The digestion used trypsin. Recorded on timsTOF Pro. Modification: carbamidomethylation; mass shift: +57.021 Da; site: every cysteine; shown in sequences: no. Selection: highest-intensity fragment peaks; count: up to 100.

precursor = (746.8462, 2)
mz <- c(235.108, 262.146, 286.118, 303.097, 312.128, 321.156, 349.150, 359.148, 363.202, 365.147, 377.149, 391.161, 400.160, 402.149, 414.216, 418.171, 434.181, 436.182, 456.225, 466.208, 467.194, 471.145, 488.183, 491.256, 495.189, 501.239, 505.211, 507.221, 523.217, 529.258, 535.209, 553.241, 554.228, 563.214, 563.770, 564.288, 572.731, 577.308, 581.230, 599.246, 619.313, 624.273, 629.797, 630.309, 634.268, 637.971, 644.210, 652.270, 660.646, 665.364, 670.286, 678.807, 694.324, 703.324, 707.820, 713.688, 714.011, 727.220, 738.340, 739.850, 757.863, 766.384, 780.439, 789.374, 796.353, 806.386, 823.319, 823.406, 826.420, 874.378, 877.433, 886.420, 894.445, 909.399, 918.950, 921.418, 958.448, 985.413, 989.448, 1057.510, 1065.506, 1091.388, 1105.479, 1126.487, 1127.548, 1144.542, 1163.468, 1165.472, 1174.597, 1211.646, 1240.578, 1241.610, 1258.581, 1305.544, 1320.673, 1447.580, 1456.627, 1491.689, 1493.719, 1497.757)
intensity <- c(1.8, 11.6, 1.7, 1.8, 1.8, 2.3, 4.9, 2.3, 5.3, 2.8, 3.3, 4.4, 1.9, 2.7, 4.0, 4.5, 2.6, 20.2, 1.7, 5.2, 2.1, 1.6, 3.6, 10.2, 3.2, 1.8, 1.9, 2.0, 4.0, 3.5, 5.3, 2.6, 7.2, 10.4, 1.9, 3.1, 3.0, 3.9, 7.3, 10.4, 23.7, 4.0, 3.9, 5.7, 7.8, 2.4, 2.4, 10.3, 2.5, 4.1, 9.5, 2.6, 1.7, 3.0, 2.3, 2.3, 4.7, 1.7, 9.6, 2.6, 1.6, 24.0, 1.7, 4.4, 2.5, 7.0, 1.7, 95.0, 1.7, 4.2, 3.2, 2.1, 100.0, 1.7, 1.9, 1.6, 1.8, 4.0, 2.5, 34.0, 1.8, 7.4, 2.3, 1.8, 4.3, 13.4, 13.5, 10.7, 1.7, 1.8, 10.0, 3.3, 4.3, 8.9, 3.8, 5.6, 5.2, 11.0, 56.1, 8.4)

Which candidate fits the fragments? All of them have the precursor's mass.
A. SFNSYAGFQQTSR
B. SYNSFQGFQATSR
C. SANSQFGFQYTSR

A, peptide SFNSYAGFQQTSR.

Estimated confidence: high, 99%
Marked peaks: 235.11 is b2+ | 262.15 is y2+ | 321.16 is a3+ | 349.15 is b3+ | 363.20 is y3+ | 365.15 is internal NSY | 418.17 is b4-H2O+ | 436.18 is b4+ | 491.26 is y4+ | 529.26 is y9++ | 563.77 is y10-H2O++ | 581.23 is b5-H2O+ | 599.25 is b5+ | 619.31 is y5+ | 629.80 is y11++ | 652.27 is b6-H2O+ | 670.29 is b6+ | 694.32 is y12-H2O++ | 703.32 is y12++ | 738.34 is precursor-NH3++ | 766.38 is y6+ | 806.39 is y7-NH3+ | 823.41 is y7+ | 874.38 is b8+ | 877.43 is y8-NH3+ | 894.45 is y8+ | 985.41 is b9-NH3+ | 1057.51 is y9+ | 1144.54 is y10+ | 1240.58 is y11-H2O+ | 1258.58 is y11+